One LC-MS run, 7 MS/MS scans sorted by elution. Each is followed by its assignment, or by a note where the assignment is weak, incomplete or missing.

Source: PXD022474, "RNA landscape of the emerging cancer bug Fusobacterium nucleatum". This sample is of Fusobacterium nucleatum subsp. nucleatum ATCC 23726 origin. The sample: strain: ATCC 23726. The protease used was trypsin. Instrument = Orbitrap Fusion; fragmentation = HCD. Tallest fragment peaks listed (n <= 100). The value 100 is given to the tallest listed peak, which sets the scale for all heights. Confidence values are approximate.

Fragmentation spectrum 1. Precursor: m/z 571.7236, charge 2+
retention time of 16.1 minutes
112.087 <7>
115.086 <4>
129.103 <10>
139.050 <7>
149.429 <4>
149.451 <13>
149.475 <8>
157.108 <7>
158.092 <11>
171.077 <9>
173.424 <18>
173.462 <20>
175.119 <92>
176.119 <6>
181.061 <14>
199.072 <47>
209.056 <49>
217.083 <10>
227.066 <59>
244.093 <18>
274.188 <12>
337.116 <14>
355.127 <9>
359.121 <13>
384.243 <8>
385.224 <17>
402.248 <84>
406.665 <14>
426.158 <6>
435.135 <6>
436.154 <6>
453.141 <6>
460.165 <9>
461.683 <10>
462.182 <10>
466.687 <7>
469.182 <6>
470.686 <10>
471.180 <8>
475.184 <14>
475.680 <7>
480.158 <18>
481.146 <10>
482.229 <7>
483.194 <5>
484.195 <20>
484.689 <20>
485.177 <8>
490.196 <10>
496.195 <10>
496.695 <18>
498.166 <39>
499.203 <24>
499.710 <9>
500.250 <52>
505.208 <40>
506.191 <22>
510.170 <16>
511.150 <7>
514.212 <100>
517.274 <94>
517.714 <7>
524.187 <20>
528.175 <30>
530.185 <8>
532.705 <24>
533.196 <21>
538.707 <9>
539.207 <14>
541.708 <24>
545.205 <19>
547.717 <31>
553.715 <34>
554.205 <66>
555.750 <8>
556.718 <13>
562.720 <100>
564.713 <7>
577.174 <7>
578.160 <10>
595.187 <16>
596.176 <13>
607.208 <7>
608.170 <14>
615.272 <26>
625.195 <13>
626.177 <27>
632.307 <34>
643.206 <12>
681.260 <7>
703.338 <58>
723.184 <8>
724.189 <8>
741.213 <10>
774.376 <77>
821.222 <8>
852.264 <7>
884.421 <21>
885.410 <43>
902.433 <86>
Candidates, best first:
1) DSQAADDQVR with a calcium ion in place of two protons (+37.947 Da); the site is not settled 90%
Measured neutral mass: 1141.433 Da
Peak assignments:
112.087: immonium R-NH3
157.108: y1-H2O
158.092: y1-NH3
175.119: y1
244.093: int. DQ
274.188: y2
359.121: int. DDQ
385.224: y3-NH3
402.248: y3
500.250: y4-NH3
511.150: b5
517.274: y4
562.720: precursor-H2O^2
608.170: b6-H2O
615.272: y5-NH3
626.177: b6
632.307: y5
703.338: y6
723.184: b7-H2O
741.213: b7
774.376: y7
884.421: y8-H2O
885.410: y8-NH3
902.433: y8

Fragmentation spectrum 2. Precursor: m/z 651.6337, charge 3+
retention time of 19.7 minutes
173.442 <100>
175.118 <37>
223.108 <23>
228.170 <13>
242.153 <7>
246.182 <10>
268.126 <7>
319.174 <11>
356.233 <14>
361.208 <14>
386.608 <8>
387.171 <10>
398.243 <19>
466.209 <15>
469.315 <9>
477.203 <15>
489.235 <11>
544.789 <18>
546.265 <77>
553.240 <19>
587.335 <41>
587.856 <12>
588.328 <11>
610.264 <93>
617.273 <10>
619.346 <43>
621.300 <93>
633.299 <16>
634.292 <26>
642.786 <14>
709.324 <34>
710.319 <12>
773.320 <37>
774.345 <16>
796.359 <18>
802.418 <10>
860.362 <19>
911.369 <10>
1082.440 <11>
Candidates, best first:
1) VKQISSYGNDSYGSM[Oxidation]SGR isolated at M+1 99%
PTMs: oxidation on M15 | Chemical formula: C80H126N24O31S | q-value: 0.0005 | Measured neutral mass: 1951.879 Da (M+1 peak)
Peak assignments:
175.118: y1
228.170: b2
319.174: y3
356.233: b3
387.171: y7^2
466.209: y4
469.315: b4
546.265: y6-CH4SO
553.240: y5
610.264: y6
709.324: y7-CH4SO
773.320: y7
796.359: y8-CH4SO
860.362: y8

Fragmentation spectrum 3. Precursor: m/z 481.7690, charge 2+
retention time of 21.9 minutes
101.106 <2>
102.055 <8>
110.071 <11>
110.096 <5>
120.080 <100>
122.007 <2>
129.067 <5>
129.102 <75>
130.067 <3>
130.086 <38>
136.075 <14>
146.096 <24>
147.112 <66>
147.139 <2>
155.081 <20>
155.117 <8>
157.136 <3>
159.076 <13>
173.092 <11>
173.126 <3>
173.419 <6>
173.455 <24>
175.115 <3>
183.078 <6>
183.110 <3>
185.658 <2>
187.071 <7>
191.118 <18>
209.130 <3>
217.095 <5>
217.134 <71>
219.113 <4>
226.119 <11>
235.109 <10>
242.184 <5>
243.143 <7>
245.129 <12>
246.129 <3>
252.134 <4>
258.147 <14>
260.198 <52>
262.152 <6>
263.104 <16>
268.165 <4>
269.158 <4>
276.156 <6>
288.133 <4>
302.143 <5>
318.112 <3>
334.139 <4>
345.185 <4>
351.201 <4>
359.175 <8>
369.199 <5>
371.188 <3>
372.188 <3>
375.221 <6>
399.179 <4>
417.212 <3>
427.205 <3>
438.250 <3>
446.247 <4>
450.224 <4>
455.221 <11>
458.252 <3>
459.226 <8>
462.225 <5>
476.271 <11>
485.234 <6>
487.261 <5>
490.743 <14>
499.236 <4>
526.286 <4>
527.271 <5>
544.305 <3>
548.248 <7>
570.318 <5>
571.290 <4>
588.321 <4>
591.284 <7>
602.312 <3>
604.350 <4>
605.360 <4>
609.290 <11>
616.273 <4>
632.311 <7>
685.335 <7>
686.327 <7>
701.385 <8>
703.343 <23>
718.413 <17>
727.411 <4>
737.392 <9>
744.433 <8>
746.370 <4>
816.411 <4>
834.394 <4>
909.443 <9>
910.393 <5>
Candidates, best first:
1) [Delta:H(2)C(2)]-AFNKTDLK 85%
PTMs: an acetaldehyde adduct on the N-terminus | Mass error: +0.2 ppm | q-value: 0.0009 | Measured neutral mass: 961.523 Da
Peak assignments:
101.106: immonium K
120.080: immonium F
129.102: y1-H2O
130.086: y1-NH3
147.112: y1
217.134: a2
245.129: b2
260.198: y2
351.201: y6-NH3^2
359.175: b3
375.221: y3
458.252: y4-H2O
476.271: y4
487.261: b4
571.290: b5-NH3
588.321: b5
685.335: b6-H2O
686.327: b6-NH3
701.385: y6-NH3
703.343: b6
718.413: y6
816.411: b7

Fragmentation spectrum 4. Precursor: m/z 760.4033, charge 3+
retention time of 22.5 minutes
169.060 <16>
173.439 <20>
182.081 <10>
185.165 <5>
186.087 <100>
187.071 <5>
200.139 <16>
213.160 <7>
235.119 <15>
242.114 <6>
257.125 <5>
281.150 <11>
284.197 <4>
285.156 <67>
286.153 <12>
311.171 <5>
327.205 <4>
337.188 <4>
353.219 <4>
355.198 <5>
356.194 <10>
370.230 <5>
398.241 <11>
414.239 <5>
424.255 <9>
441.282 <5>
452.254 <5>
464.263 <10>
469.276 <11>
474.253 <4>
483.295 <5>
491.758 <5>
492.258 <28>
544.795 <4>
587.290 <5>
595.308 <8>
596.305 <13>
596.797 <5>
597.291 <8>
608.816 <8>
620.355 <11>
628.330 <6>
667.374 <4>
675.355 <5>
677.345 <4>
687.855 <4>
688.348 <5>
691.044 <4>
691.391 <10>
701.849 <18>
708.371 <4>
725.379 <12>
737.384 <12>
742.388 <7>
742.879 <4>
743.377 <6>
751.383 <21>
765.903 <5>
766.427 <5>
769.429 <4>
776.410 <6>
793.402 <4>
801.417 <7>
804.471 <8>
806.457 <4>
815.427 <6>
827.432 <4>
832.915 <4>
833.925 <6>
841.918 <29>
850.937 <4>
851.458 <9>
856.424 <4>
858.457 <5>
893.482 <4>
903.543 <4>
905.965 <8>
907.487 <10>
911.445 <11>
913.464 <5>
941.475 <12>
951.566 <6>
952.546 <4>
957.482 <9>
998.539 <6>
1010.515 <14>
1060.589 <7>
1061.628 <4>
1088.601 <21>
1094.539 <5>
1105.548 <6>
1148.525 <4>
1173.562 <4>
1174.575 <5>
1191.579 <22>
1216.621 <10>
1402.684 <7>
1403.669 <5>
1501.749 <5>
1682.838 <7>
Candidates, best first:
1) GQVLAKPGSIHPHTNFKGEVY 99%
PTMs: none | Chemical formula: C104H159N29O29 | Mass error: +1.0 ppm | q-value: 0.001 | Measured neutral mass: 2278.188 Da
Peak assignments:
169.060: b2-NH3
182.081: y1
185.165: int. VL-CO
186.087: b2
187.071: int. GE
200.139: int. AK
213.160: int. VL
235.119: int. HP
242.114: int. PGS
281.150: y2
284.197: int. VLA
285.156: b3
355.198: int. PGSI
398.241: b4
414.239: int. KGEV
441.282: a5
452.254: b5-NH3
469.276: b5
492.258: int. PGSIH
587.290: y10-H2O^2
595.308: y5
596.305: y10^2
725.379: int. PHTNFK
742.388: y6
769.429: b15^2
793.402: y14^2
832.915: y15-H2O^2
841.918: y15^2
856.424: y7
905.965: y16^2
941.475: y17^2
951.566: b10
957.482: y8
1094.539: y9
1173.562: y10-H2O
1174.575: y10-NH3
1191.579: y10
1682.838: y15

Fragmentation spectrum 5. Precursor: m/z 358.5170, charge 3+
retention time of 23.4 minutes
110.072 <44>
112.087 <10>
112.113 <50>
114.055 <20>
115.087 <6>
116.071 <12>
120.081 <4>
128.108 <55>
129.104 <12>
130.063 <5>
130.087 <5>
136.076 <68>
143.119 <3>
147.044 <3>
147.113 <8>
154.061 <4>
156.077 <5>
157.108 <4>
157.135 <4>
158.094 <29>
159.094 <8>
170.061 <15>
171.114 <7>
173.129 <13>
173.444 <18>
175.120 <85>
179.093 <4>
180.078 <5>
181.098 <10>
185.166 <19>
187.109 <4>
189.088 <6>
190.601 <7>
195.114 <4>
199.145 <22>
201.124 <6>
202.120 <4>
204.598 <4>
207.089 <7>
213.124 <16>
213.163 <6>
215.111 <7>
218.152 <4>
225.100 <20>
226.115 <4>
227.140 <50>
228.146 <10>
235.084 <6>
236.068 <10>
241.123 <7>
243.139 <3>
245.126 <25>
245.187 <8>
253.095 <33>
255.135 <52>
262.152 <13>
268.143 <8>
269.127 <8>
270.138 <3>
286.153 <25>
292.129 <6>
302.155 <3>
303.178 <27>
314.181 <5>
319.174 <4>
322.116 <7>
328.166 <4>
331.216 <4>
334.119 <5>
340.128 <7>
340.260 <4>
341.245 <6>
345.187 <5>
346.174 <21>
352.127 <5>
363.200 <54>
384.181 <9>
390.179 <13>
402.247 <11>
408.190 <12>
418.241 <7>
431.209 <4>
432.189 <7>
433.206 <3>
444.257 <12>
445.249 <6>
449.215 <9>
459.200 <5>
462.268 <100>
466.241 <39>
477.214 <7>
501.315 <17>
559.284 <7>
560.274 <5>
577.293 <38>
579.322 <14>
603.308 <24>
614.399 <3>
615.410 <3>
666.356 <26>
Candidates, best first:
1) [Acetyl]-LDHSLYQR 70%
Measured neutral mass: 1072.529 Da
Peak assignments:
110.072: immonium H
112.087: immonium R-NH3
128.108: a1
136.076: immonium Y
157.108: y1-H2O
158.094: y1-NH3
175.120: y1
204.598: b3^2
286.153: y2-NH3
303.178: y2
322.116: int. DHS-H2O
340.128: int. DHS
390.179: b3-H2O
408.190: b3
449.215: y3-NH3
466.241: y3
477.214: b4-H2O
579.322: y4
666.356: y5

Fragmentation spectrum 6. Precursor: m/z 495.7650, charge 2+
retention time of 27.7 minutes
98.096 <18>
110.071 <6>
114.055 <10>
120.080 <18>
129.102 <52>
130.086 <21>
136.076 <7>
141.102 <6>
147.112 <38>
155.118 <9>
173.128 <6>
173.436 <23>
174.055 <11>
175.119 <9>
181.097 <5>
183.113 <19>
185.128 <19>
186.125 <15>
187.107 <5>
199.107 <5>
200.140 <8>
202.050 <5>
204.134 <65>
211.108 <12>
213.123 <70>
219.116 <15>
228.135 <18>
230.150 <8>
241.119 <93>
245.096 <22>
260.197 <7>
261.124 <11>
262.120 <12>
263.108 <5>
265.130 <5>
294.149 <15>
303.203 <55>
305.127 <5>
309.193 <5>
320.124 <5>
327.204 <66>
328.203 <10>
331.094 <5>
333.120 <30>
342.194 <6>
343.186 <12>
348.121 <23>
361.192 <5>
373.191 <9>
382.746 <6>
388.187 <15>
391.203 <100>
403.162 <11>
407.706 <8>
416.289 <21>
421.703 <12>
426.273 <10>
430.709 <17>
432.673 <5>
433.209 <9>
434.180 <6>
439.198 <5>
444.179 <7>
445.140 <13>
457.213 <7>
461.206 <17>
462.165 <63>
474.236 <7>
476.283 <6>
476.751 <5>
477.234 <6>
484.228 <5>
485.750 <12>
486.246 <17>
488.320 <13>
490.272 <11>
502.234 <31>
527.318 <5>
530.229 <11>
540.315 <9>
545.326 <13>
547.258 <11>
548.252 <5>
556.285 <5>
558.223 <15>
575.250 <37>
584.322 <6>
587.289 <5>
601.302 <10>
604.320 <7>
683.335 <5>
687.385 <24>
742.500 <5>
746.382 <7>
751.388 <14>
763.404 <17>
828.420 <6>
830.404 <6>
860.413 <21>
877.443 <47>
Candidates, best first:
1) INW[Dioxidation]EIVGK 90%
PTMs: dioxidation on W3 | Chemical formula: C45H71N11O14 | Mass error: -2.8 ppm | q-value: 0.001 | Measured neutral mass: 989.515 Da
Peak assignments:
129.102: y1-H2O
130.086: y1-NH3
147.112: y1
186.125: y2-H2O
187.107: y2-NH3
200.140: a2
204.134: y2
211.108: b2-NH3
228.135: b2
303.203: y3
416.289: y4
430.709: y7-NH3^2
461.206: int. W[Dioxidation]EI
462.165: int. NW[Dioxidation]E
527.318: y5-H2O
545.326: y5
558.223: b4-NH3
575.250: b4
746.382: y6-NH3
763.404: y6
860.413: y7-NH3
877.443: y7

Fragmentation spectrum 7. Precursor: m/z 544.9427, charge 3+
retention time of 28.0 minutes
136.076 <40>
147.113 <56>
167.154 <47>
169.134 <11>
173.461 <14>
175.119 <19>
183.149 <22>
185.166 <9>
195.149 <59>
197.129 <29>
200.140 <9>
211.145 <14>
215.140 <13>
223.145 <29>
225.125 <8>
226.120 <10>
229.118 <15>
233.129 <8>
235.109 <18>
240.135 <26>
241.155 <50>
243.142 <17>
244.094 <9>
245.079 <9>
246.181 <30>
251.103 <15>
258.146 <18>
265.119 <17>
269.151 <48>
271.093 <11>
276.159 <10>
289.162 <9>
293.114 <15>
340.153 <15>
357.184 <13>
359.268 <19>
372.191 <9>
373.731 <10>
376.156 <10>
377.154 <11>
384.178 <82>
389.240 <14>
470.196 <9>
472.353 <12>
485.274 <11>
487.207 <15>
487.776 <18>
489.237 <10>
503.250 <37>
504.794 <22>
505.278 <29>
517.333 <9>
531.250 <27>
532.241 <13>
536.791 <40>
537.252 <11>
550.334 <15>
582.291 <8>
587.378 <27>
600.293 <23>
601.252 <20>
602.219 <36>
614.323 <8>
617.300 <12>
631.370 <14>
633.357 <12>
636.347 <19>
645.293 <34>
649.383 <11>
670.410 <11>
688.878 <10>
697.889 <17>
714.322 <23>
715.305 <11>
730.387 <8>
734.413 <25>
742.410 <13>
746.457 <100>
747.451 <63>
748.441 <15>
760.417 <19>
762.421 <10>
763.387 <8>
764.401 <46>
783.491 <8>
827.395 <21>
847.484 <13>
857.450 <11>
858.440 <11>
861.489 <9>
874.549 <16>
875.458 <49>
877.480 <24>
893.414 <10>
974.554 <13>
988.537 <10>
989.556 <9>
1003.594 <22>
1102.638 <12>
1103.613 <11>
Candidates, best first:
1) [Delta:H(2)C(2)]-LEDFNIDENKIEK 90%
PTMs: an acetaldehyde adduct on the N-terminus | Mass error: +1.2 ppm | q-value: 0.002 | Measured neutral mass: 1631.806 Da
Peak assignments:
147.113: y1
241.155: a2
258.146: y2-H2O
269.151: b2
276.159: y2
372.191: int. ENK
384.178: b3
389.240: y3
485.274: int. ENKI
503.250: a4
517.333: y4
531.250: b4
617.300: a5
631.370: y5
645.293: b5
742.410: y6-H2O
760.417: y6
857.450: y7-H2O
875.458: y7
988.537: y8